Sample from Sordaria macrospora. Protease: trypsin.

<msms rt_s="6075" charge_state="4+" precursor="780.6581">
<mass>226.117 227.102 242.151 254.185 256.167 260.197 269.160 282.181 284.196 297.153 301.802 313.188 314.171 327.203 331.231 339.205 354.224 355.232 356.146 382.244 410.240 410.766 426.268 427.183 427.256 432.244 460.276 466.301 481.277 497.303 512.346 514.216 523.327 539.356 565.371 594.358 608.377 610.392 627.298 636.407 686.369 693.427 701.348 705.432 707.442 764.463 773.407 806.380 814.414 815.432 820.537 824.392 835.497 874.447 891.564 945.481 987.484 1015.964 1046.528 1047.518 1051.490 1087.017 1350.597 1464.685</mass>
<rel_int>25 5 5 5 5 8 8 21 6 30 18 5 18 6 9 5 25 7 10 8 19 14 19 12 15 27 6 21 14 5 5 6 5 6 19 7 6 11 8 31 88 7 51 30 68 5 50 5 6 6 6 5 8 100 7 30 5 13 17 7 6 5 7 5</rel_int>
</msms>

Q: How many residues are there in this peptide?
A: Residues: 32.

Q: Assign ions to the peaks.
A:
* 260.197 = y2+
* 331.231 = y3+
* 460.276 = y4+
* 686.369 = y6+
* 773.407 = y7+
* 874.447 = y8+
* 945.481 = y9+
* 1046.528 = y10+
* 1350.597 = y13+
* 1464.685 = y14+
* 226.117 = b3+
* 297.153 = b4+
* 410.240 = b5+
* 481.277 = b6+
* 594.358 = b7+
* 693.427 = b8+
* 764.463 = b9+
* 835.497 = b10+
* 269.160 = a4+
* 382.244 = a5+
* 227.102 = int(PE)
* 242.151 = int(VAA)
* 282.181 = int(PAI)
* 284.196 = int(AIV)
* 327.203 = int(AALA)
* 355.232 = int(AIVA)
* 356.146 = int(PEE)
* 427.183 = int(PEEA)
* 466.301 = int(PAIAI)
* 565.371 = int(PAIAIV)

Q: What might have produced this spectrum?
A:
#1 GAPAIAIVAALAASVELHNGSC(cam)TATSPEEAIK: very high
Apparently also in the isolation window: LAELLPETDALVM(ox)ILPGDPSTK (3+, m/z 780.42): b3+ 314.171, b4+ 427.256, y4+ 432.244, y7+ 701.348